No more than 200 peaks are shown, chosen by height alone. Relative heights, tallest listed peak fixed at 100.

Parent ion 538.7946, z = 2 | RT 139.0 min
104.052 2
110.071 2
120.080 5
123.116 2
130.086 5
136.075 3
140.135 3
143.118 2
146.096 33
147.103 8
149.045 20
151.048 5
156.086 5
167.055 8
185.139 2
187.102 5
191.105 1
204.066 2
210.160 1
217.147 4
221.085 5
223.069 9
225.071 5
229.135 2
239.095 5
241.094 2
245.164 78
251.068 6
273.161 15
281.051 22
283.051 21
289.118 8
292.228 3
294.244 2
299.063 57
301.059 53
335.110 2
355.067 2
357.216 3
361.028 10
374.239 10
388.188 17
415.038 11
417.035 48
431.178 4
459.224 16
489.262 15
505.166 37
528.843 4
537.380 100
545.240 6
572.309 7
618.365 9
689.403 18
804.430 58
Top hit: [Delta:H(2)C(2)]-VFDAIMNIK - fairly high
Modified residues: an acetaldehyde adduct on the N-terminus | Error: +1.0 ppm | Bond coverage: 5 of 8 | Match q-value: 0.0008 | Neutral mass: 1075.575 Da | Order not shown by the fragments: V1-F2, N7-K9
Assignments:
m/z 374.239: y3+
m/z 618.365: y5+
m/z 689.403: y6+
m/z 804.430: y7+
m/z 273.161: b2+
m/z 388.188: b3+
m/z 459.224: b4+
m/z 572.309: b5+
m/z 130.086: y1-NH3+
m/z 357.216: y3-NH3+
m/z 245.164: a2+
m/z 104.052: imm(M)
m/z 120.080: imm(F)

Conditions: The sample material stems from Heligmosomoides polygyrus bakeri. L4 larvae collected 6 days post infection, cultured in vitro by sex; excretory-secretory proteins trypsin digested; LC-MS/MS on LTQ Orbitrap Elite (HCD); Mascot search against NCBInr Nematoda. Sample details: material: excretory-secretory products; time: L4 stage (6 days post infection). Digestion enzyme: trypsin. The instrument used was LTQ Orbitrap Elite.